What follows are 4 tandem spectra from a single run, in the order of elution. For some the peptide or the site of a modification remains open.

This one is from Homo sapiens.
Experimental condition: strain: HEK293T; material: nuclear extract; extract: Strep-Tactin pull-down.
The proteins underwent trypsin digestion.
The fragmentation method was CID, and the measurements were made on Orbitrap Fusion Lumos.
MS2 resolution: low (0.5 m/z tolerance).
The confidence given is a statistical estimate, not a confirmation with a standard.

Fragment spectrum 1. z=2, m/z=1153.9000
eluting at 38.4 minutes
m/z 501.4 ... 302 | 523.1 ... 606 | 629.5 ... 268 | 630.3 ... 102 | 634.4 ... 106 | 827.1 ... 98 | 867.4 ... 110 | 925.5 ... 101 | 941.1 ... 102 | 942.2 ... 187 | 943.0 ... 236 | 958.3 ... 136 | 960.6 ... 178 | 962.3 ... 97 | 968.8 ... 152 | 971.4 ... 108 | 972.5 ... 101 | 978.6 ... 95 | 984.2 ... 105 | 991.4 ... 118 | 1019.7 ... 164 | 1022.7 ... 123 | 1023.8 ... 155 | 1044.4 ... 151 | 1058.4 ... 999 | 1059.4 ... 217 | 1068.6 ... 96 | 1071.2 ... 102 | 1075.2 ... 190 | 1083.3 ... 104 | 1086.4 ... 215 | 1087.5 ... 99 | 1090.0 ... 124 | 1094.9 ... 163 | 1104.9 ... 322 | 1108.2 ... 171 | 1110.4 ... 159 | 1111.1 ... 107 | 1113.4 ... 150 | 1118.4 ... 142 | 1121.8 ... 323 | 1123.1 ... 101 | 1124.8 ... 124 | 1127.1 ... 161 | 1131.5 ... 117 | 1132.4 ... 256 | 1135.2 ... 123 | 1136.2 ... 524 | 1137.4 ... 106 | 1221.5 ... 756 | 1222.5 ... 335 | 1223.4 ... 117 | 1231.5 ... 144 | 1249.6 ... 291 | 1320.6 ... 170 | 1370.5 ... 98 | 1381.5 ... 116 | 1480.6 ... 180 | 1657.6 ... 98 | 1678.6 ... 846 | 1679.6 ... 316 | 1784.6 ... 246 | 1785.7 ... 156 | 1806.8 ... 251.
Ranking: {"TTC(triox)FQPTC(cam)VYSC(cam)C(cam)QPSC(cam)C(cam)": "35%", "none of these": "65%"}
Identified fragments:
m/z 501.4 ... 302 <b4> | 523.1 ... 606 <y4> | 629.5 ... 268 <b5> | 630.3 ... 102 <b5 M+1> | 634.4 ... 106 <y5-NH3> | 827.1 ... 98 <n/a> | 867.4 ... 110 <n/a> | 925.5 ... 101 <n/a> | 941.1 ... 102 <n/a> | 942.2 ... 187 <n/a> | 943.0 ... 236 <n/a> | 958.3 ... 136 <n/a> | 960.6 ... 178 <n/a> | 962.3 ... 97 <n/a> | 968.8 ... 152 <n/a> | 971.4 ... 108 <y7> | 972.5 ... 101 <n/a> | 978.6 ... 95 <n/a> | 984.2 ... 105 <n/a> | 991.4 ... 118 <n/a> | 1019.7 ... 164 <n/a> | 1022.7 ... 123 <n/a> | 1023.8 ... 155 <n/a> | 1044.4 ... 151 <n/a> | 1058.4 ... 999 <y8> | 1059.4 ... 217 <y8 M+1> | 1068.6 ... 96 <b9-H2O> | 1071.2 ... 102 <n/a> | 1075.2 ... 190 <n/a> | 1083.3 ... 104 <n/a> | 1086.4 ... 215 <b9> | 1087.5 ... 99 <b9 M+1> | 1090.0 ... 124 <n/a> | 1094.9 ... 163 <n/a> | 1104.9 ... 322 <n/a> | 1108.2 ... 171 <n/a> | 1110.4 ... 159 <n/a> | 1111.1 ... 107 <n/a> | 1113.4 ... 150 <n/a> | 1118.4 ... 142 <n/a> | 1121.8 ... 323 <n/a> | 1123.1 ... 101 <n/a> | 1124.8 ... 124 <n/a> | 1127.1 ... 161 <n/a> | 1131.5 ... 117 <n/a> | 1132.4 ... 256 <n/a> | 1135.2 ... 123 <n/a> | 1136.2 ... 524 <n/a> | 1137.4 ... 106 <n/a> | 1221.5 ... 756 <y9> | 1222.5 ... 335 <y9 M+1> | 1223.4 ... 117 <n/a> | 1231.5 ... 144 <b10-H2O> | 1249.6 ... 291 <b10> | 1320.6 ... 170 <y10> | 1370.5 ... 98 <n/a> | 1381.5 ... 116 <n/a> | 1480.6 ... 180 <y11> | 1657.6 ... 98 <n/a> | 1678.6 ... 846 <y13> | 1679.6 ... 316 <y13 M+1> | 1784.6 ... 246 <b14> | 1785.7 ... 156 <b14 M+1> | 1806.8 ... 251 <y14>.

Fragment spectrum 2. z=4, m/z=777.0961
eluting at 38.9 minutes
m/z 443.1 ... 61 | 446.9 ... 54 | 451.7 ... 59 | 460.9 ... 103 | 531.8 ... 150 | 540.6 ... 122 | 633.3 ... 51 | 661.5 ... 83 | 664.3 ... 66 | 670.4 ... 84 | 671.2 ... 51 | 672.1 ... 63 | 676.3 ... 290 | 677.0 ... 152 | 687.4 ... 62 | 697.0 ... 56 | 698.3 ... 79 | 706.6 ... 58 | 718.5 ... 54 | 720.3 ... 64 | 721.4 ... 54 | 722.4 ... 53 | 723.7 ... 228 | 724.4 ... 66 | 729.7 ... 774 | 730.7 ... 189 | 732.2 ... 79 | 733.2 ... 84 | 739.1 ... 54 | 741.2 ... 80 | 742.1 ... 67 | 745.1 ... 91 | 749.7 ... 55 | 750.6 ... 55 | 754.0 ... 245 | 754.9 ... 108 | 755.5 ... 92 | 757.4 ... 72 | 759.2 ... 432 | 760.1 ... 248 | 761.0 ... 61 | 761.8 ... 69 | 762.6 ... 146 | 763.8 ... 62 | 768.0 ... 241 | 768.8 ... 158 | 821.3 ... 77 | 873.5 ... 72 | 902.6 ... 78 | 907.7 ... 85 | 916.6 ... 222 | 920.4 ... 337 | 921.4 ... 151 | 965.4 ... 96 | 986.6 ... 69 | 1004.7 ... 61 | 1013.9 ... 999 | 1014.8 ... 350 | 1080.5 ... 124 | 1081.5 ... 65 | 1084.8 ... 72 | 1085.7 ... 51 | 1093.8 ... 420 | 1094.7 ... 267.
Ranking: {"SKC(triox)HESTVC(cam)PDYQSYFHTIEELQQK": "35%", "none of these": "65%"}
Identified fragments:
m/z 443.1 ... 61 <n/a> | 446.9 ... 54 <n/a> | 451.7 ... 59 <n/a> | 460.9 ... 103 <b8++> | 531.8 ... 150 <n/a> | 540.6 ... 122 <n/a> | 633.3 ... 51 <b5> | 661.5 ... 83 <n/a> | 664.3 ... 66 <n/a> | 670.4 ... 84 <n/a> | 671.2 ... 51 <n/a> | 672.1 ... 63 <n/a> | 676.3 ... 290 <y16+++> | 677.0 ... 152 <n/a> | 687.4 ... 62 <n/a> | 697.0 ... 56 <n/a> | 698.3 ... 79 <n/a> | 706.6 ... 58 <n/a> | 718.5 ... 54 <n/a> | 720.3 ... 64 <b6> | 721.4 ... 54 <n/a> | 722.4 ... 53 <n/a> | 723.7 ... 228 <n/a> | 724.4 ... 66 <n/a> | 729.7 ... 774 <y17+++> | 730.7 ... 189 <n/a> | 732.2 ... 79 <n/a> | 733.2 ... 84 <n/a> | 739.1 ... 54 <n/a> | 741.2 ... 80 <n/a> | 742.1 ... 67 <n/a> | 745.1 ... 91 <n/a> | 749.7 ... 55 <n/a> | 750.6 ... 55 <n/a> | 754.0 ... 245 <n/a> | 754.9 ... 108 <n/a> | 755.5 ... 92 <n/a> | 757.4 ... 72 <y6-NH3> | 759.2 ... 432 <n/a> | 760.1 ... 248 <n/a> | 761.0 ... 61 <n/a> | 761.8 ... 69 <n/a> | 762.6 ... 146 <n/a> | 763.8 ... 62 <n/a> | 768.0 ... 241 <n/a> | 768.8 ... 158 <n/a> | 821.3 ... 77 <b7> | 873.5 ... 72 <n/a> | 902.6 ... 78 <n/a> | 907.7 ... 85 <y14++> | 916.6 ... 222 <n/a> | 920.4 ... 337 <b8> | 921.4 ... 151 <b8 M+1> | 965.4 ... 96 <y15++> | 986.6 ... 69 <n/a> | 1004.7 ... 61 <n/a> | 1013.9 ... 999 <y16++> | 1014.8 ... 350 <n/a> | 1080.5 ... 124 <b9> | 1081.5 ... 65 <b9 M+1> | 1084.8 ... 72 <n/a> | 1085.7 ... 51 <n/a> | 1093.8 ... 420 <y17++> | 1094.7 ... 267 <n/a>.

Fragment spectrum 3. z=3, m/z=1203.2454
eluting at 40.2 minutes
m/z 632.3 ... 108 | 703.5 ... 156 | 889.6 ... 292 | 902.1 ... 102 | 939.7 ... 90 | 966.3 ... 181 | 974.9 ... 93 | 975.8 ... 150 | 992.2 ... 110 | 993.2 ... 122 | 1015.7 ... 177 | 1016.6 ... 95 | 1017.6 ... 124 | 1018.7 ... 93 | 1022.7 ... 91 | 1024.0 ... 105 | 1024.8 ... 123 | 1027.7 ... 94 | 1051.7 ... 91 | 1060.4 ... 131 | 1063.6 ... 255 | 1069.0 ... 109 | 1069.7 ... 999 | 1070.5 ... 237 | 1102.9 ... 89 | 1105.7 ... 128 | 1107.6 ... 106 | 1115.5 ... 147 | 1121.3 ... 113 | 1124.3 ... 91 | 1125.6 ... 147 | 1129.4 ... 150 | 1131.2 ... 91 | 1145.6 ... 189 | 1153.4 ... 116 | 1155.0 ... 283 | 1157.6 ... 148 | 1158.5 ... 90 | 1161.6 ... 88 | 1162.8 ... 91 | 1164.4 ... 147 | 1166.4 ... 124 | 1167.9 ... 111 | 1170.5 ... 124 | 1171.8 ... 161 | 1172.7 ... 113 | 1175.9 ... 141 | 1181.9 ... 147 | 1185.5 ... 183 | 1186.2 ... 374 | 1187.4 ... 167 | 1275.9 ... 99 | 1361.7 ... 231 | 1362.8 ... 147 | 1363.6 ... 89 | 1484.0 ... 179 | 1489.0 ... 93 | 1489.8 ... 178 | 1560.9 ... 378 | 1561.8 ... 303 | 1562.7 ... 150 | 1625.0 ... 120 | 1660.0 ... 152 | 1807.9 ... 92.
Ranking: {"LTAEVENAKC(triox)QNSKLEAAVAQSEQQGEAALSDAR": "30%", "none of these": "70%"}
Identified fragments:
m/z 632.3 ... 108 <y6> | 703.5 ... 156 <y7> | 889.6 ... 292 <y9> | 902.1 ... 102 <n/a> | 939.7 ... 90 <b17++ or b9-NH3> | 966.3 ... 181 <y19++ or b18-H2O++> | 974.9 ... 93 <n/a> | 975.8 ... 150 <n/a> | 992.2 ... 110 <n/a> | 993.2 ... 122 <b28+++> | 1015.7 ... 177 <b19-H2O++> | 1016.6 ... 95 <n/a> | 1017.6 ... 124 <y10> | 1018.7 ... 93 <y10 M+1> | 1022.7 ... 91 <y20++> | 1024.0 ... 105 <n/a> | 1024.8 ... 123 <b19++> | 1027.7 ... 94 <n/a> | 1051.7 ... 91 <n/a> | 1060.4 ... 131 <b20++> | 1063.6 ... 255 <n/a> | 1069.0 ... 109 <n/a> | 1069.7 ... 999 <n/a> | 1070.5 ... 237 <n/a> | 1102.9 ... 89 <n/a> | 1105.7 ... 128 <n/a> | 1107.6 ... 106 <b10> | 1115.5 ... 147 <n/a> | 1121.3 ... 113 <n/a> | 1124.3 ... 91 <b21++> | 1125.6 ... 147 <n/a> | 1129.4 ... 150 <n/a> | 1131.2 ... 91 <n/a> | 1145.6 ... 189 <y11> | 1153.4 ... 116 <n/a> | 1155.0 ... 283 <n/a> | 1157.6 ... 148 <n/a> | 1158.5 ... 90 <n/a> | 1161.6 ... 88 <n/a> | 1162.8 ... 91 <n/a> | 1164.4 ... 147 <n/a> | 1166.4 ... 124 <n/a> | 1167.9 ... 111 <b22++> | 1170.5 ... 124 <n/a> | 1171.8 ... 161 <n/a> | 1172.7 ... 113 <n/a> | 1175.9 ... 141 <n/a> | 1181.9 ... 147 <n/a> | 1185.5 ... 183 <n/a> | 1186.2 ... 374 <n/a> | 1187.4 ... 167 <n/a> | 1275.9 ... 99 <n/a> | 1361.7 ... 231 <y13> | 1362.8 ... 147 <y13 M+1> | 1363.6 ... 89 <n/a> | 1484.0 ... 179 <n/a> | 1489.0 ... 93 <b28++> | 1489.8 ... 178 <y14> | 1560.9 ... 378 <y15> | 1561.8 ... 303 <y15 M+1> | 1562.7 ... 150 <n/a> | 1625.0 ... 120 <n/a> | 1660.0 ... 152 <y16 or b15-H2O> | 1807.9 ... 92 <n/a>.

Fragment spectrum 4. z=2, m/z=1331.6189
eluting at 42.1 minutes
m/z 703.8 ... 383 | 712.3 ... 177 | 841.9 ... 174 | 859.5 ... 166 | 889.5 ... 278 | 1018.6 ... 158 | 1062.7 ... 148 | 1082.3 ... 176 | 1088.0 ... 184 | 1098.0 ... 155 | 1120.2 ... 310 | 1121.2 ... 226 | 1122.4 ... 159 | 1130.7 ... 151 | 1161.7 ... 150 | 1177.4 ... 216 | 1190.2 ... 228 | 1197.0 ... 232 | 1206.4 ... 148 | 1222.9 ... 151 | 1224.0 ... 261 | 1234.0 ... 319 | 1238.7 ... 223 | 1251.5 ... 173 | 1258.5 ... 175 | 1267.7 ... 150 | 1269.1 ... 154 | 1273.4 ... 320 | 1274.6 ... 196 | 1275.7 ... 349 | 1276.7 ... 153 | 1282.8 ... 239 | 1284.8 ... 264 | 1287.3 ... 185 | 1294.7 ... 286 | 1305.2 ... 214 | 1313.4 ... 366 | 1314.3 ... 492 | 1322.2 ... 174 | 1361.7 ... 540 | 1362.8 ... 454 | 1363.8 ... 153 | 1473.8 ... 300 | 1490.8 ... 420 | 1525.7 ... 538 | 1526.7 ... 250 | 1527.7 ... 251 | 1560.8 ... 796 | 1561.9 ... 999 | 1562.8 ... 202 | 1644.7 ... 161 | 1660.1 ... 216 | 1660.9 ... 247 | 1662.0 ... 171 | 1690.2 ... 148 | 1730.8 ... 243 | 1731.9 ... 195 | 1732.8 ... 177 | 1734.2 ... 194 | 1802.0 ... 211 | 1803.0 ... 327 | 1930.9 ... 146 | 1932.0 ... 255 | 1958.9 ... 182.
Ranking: {"C(cam)QNSKLEAAVAQSEQQ(deam)GEAALSDAR": "85%", "none of these": "15%"}
Modified residues: carbamidomethylation on C1 and deamidation on Q16; Molecular formula: C106H176N34O44S; Monoisotopic mass: 2661.2300 Da
Identified fragments:
m/z 703.8 ... 383 <n/a> | 712.3 ... 177 <n/a> | 841.9 ... 174 <n/a> | 859.5 ... 166 <n/a> | 889.5 ... 278 <y9> | 1018.6 ... 158 <y10> | 1062.7 ... 148 <n/a> | 1082.3 ... 176 <n/a> | 1088.0 ... 184 <n/a> | 1098.0 ... 155 <n/a> | 1120.2 ... 310 <n/a> | 1121.2 ... 226 <n/a> | 1122.4 ... 159 <n/a> | 1130.7 ... 151 <y22++> | 1161.7 ... 150 <n/a> | 1177.4 ... 216 <n/a> | 1190.2 ... 228 <n/a> | 1197.0 ... 232 <n/a> | 1206.4 ... 148 <n/a> | 1222.9 ... 151 <n/a> | 1224.0 ... 261 <n/a> | 1234.0 ... 319 <n/a> | 1238.7 ... 223 <n/a> | 1251.5 ... 173 <n/a> | 1258.5 ... 175 <n/a> | 1267.7 ... 150 <n/a> | 1269.1 ... 154 <n/a> | 1273.4 ... 320 <n/a> | 1274.6 ... 196 <n/a> | 1275.7 ... 349 <y12> | 1276.7 ... 153 <y12 M+1> | 1282.8 ... 239 <b12-H2O> | 1284.8 ... 264 <n/a> | 1287.3 ... 185 <n/a> | 1294.7 ... 286 <n/a> | 1305.2 ... 214 <n/a> | 1313.4 ... 366 <n/a> | 1314.3 ... 492 <n/a> | 1322.2 ... 174 <n/a> | 1361.7 ... 540 <n/a> | 1362.8 ... 454 <y13> | 1363.8 ... 153 <y13 M+1> | 1473.8 ... 300 <y14-NH3> | 1490.8 ... 420 <y14> | 1525.7 ... 538 <n/a> | 1526.7 ... 250 <n/a> | 1527.7 ... 251 <n/a> | 1560.8 ... 796 <n/a> | 1561.9 ... 999 <y15> | 1562.8 ... 202 <y15 M+1> | 1644.7 ... 161 <n/a> | 1660.1 ... 216 <n/a> | 1660.9 ... 247 <y16> | 1662.0 ... 171 <y16 M+1> | 1690.2 ... 148 <n/a> | 1730.8 ... 243 <n/a> | 1731.9 ... 195 <y17> | 1732.8 ... 177 <y17 M+1> | 1734.2 ... 194 <n/a> | 1802.0 ... 211 <n/a> | 1803.0 ... 327 <y18> | 1930.9 ... 146 <n/a> | 1932.0 ... 255 <y19> | 1958.9 ... 182 <n/a>.